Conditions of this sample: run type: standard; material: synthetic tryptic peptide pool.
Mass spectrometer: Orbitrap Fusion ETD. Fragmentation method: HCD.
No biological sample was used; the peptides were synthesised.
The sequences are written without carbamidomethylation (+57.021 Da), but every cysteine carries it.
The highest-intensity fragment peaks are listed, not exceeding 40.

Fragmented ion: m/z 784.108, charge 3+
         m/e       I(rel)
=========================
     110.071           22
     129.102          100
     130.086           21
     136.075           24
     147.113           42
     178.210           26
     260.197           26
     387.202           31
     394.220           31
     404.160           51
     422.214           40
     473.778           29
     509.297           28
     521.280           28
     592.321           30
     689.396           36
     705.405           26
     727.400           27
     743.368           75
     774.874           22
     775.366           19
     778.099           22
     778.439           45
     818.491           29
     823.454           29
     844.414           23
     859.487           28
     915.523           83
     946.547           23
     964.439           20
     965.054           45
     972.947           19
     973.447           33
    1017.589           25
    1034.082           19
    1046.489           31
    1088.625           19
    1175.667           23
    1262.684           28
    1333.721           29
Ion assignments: 110.07 immonium H, 129.10 y1-H2O, 130.09 y1-NH3, 147.11 y1, 260.20 y2, 394.22 a4, 422.21 b4, 473.78 b9^2, 509.30 b10^2, 521.28 b5, 592.32 b6, 689.40 y19^3, 705.41 b7, 727.40 y20^3, 778.10 parent-H2O^3, 778.44 parent-NH3^3, 818.49 b8, 823.45 y15^2, 859.49 y7, 915.52 y17^2, 946.55 b9, 965.05 y18^2, 1017.59 b10, 1088.63 b11, 1175.67 b12, 1262.68 y11, 1333.72 y12
ID: VANHVALLQAASTSKQQETLIK, firm
Calculated mass: 2349.3016 Da
Explained intensity: 70%
Backbone bonds with an ion: 14 of 21
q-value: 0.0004